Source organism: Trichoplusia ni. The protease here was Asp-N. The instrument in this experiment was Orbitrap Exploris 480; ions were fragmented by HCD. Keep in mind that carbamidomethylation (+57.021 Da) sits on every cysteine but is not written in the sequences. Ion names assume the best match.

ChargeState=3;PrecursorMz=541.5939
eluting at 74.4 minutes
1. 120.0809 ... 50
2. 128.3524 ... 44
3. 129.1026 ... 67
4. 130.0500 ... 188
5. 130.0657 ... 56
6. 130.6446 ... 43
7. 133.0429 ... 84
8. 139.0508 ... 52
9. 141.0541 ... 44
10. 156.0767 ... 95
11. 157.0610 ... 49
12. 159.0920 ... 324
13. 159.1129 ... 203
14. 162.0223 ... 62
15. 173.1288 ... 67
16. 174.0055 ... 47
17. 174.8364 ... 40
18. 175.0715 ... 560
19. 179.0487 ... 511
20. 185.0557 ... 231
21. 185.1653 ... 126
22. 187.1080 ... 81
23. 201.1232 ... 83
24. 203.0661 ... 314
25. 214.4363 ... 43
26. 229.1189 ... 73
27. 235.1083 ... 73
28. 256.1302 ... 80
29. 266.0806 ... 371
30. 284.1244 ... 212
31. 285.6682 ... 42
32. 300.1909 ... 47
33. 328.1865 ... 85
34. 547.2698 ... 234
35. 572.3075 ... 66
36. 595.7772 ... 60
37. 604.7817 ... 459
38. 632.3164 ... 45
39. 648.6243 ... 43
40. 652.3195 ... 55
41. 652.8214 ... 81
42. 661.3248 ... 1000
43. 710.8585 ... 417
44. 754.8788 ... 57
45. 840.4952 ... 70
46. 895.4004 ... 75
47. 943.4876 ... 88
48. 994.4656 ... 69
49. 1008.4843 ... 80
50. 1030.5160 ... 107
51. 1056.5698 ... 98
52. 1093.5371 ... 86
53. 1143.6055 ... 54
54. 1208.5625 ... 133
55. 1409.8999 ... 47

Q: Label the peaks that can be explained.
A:
179.0487 → y1 +C
266.0806 → y2 +S
895.4004 → y7
994.4656 → y8 +V
1093.5371 → y9 +V
547.2698 → y9++
1208.5625 → y10 +D
604.7817 → y10++
661.3248 → y11++ +L
710.8585 → y12++ +V
203.0661 → b2 +DS
595.7772 → y10-H2O++
652.3195 → y11-H2O++
185.0557 → b2-H2O
284.1244 → b3-H2O
175.0715 → a2
159.1129 → internal-SV-CO
187.1080 → internal-SV
201.1232 → internal-LD-CO
229.1189 → internal-LD
300.1909 → internal-SVL
328.1865 → internal-VLD
133.0429 → imm. C(cam)
652.8214 → y11-H2O++ isotope

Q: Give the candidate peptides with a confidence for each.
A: DSVLDVVRKESESC (0.99)

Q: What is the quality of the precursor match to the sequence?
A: Error -1.2 ppm vs. calculated m/z 541.5945.

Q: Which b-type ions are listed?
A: b2.

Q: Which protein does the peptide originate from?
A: Tubulin beta chain (LOC113494443, A0A7E5VK44), residues 114 to 127.

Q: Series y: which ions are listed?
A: y1, y2, y7, y8, y9, y10, y11 and y12.